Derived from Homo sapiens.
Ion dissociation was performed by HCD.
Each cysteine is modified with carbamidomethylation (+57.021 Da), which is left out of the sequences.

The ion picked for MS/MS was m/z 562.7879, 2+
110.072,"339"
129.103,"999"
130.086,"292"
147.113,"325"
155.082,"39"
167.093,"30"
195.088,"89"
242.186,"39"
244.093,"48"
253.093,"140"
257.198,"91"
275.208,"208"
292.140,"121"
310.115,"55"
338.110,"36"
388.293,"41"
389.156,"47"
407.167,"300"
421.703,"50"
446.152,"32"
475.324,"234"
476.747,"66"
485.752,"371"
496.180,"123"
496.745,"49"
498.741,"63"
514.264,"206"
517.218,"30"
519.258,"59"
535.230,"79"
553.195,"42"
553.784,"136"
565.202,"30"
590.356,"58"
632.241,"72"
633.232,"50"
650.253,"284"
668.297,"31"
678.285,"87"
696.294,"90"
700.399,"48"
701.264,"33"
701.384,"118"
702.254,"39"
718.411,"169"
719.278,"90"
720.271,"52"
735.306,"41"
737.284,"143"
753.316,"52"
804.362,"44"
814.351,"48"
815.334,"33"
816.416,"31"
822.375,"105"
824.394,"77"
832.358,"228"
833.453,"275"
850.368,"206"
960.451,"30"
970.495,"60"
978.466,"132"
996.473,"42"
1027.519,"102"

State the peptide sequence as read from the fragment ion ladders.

The precursor appears at m/z 562.7879 with charge 2+; its neutral mass is 1123.561 Da.

y series, C-terminal residue first, counted from water plus a proton (19.018):
y1 147.113: +128.095 = K
y2 275.208: +128.095 = K
y3 388.293: +113.085 = L/I
y4 475.324: +87.031 = S
y5 590.356: +115.032 = D
y6 718.411: +128.055 = Q
y8 970.495: +252.084 = a gap that may be D + H (this step gives no order)
y9 1027.519: +57.024 = G
Last y -> MH+ (whole peptide): 97.05 = P

For the b series, read from the N-terminus and start from a proton (1.007):
b2 155.082: +154.075 = a gap that may be G + P (this step gives no order)
b3 292.140: +137.058 = H
b4 407.167: +115.027 = D
b5 535.230: +128.063 = Q
b6 650.253: +115.023 = D
b7 737.284: +87.031 = S
b8 850.368: +113.084 = L/I
b9 978.466: +128.098 = K
From the last b ion to the whole peptide (MH+, less water): 128.09 = K

We match the spectrum to PGHDQDSLKK, calculated mass 1123.562 Da. Caveat: nothing in these steps tells L from I.

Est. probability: 99%
Peaks accounted for: 110.072 is H immonium | 129.103 is y1-18 | 130.086 is y1-17 | 147.113 is y1 | 155.082 is b2 | 167.093 is internal GH-28 | 195.088 is internal GH | 242.186 is internal LK | 244.093 is internal DQ | 253.093 is internal HD | 257.198 is y2-18 | 275.208 is y2 | 292.140 is b3 | 310.115 is internal GHD | 388.293 is y3 | 389.156 is b4-18 | 407.167 is b4 | 446.152 is internal DQDS | 475.324 is y4 | 476.747 is y8-18^2 | 485.752 is y8^2 | 496.180 is internal HDQD | 514.264 is y9^2 | 517.218 is b5-18 | 535.230 is b5 | 553.784 is prec-18^2 | 590.356 is y5 | 632.241 is b6-18 | 633.232 is b6-17 | 650.253 is b6 | 700.399 is y6-18 | 701.384 is y6-17 | 718.411 is y6 | 719.278 is b7-18 | 737.284 is b7 | 816.416 is y7-17 | 822.375 is a8 | 832.358 is b8-18 | 850.368 is b8 | 960.451 is b9-18 | 970.495 is y8 | 978.466 is b9 | 1027.519 is y9